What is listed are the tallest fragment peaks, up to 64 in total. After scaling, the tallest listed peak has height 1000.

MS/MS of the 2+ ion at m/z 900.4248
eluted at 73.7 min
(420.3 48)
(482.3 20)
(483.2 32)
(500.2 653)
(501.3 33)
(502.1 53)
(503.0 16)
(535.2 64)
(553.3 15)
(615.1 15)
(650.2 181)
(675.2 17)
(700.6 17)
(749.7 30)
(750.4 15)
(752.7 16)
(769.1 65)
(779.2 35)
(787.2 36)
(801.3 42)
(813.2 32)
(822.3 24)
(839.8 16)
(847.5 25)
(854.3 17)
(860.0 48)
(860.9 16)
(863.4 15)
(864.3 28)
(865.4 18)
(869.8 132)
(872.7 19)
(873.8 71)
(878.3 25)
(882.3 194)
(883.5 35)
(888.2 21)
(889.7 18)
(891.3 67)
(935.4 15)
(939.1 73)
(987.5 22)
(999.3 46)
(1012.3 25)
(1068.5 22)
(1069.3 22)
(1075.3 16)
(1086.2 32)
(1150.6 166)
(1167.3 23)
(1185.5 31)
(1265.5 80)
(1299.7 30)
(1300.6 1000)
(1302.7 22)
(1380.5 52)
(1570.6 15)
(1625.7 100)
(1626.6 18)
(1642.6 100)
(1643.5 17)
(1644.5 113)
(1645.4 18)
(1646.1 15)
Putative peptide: [+304.2071]-DDDYWSVDPLDR - 0.99
Modifications: a TMTpro tag on the N-terminus
Error: +0.9 ppm
Explained intensity: 62%
Cleavages seen: 8 of 11
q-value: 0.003
Measured neutral mass: 1798.835 Da
Peptide ends: one end was not made by the enzyme
Residues whose order the peaks leave open: S6-V7, P9-D11
Annotation: y4 at 500.2; y7 at 801.3; y8 at 987.5; y9 at 1150.6; y10 at 1265.5; y11 at 1380.5; b1 at 420.3; b2 at 535.2; b3 at 650.2; b4 at 813.2; b5 at 999.3; b7 at 1185.5; b8 at 1300.6; b11 at 1625.7; y4-H2O at 482.3; y4-NH3 at 483.2; b7-H2O at 1167.3; y4 iso1 at 501.3; b11 iso1 at 1626.6

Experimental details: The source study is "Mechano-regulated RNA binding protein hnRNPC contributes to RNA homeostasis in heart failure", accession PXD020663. The specimen is from Homo sapiens. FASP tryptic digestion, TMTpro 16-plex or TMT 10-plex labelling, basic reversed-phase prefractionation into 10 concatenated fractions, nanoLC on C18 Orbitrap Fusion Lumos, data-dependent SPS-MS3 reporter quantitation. Proteolytic enzyme: trypsin. Which instrument and fragmentation? Orbitrap Fusion Lumos and CID. Fragment masses are of low resolution, good to about 0.5 m/z.